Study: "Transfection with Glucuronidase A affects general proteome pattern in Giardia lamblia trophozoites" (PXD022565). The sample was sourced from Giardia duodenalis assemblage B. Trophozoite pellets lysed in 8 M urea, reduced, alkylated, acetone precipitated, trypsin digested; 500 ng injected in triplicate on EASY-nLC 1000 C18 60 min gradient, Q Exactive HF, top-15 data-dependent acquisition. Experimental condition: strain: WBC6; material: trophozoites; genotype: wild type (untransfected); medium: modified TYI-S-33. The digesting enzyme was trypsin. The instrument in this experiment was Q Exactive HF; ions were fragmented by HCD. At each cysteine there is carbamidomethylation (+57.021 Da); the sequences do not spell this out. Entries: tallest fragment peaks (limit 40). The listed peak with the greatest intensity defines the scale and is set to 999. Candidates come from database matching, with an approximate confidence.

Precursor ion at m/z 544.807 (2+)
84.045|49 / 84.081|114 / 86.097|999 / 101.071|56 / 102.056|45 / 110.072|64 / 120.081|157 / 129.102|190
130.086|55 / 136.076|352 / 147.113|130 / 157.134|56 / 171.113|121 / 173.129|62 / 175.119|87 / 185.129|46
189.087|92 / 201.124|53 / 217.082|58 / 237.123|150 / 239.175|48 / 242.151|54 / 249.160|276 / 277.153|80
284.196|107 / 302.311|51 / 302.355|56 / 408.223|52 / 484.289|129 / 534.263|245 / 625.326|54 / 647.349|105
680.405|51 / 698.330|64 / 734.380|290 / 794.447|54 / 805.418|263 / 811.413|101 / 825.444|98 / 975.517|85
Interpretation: IGLASISTNGR, 0.99
Mods: none
Bonds covered: 7 of 10
Neutral mass: 1087.599 Da
Marked peaks:
84.045|49 n/a / 84.081|114 n/a / 86.097|999 Imm-L/I / 101.071|56 n/a / 102.056|45 n/a / 110.072|64 n/a / 120.081|157 n/a / 129.102|190 n/a
130.086|55 n/a / 136.076|352 n/a / 147.113|130 n/a / 157.134|56 int LA-28 / 171.113|121 b(2) / 173.129|62 int SI-28 / 175.119|87 y(1) / 185.129|46 int LA
189.087|92 int ST / 201.124|53 int SI / 217.082|58 n/a / 237.123|150 n/a / 239.175|48 n/a / 242.151|54 int GLA / 249.160|276 n/a / 277.153|80 n/a
284.196|107 b(3) / 302.311|51 n/a / 302.355|56 n/a / 408.223|52 n/a / 484.289|129 n/a / 534.263|245 y(5) / 625.326|54 n/a / 647.349|105 y(6)
680.405|51 n/a / 698.330|64 n/a / 734.380|290 y(7) / 794.447|54 n/a / 805.418|263 y(8) / 811.413|101 n/a / 825.444|98 n/a / 975.517|85 y(10)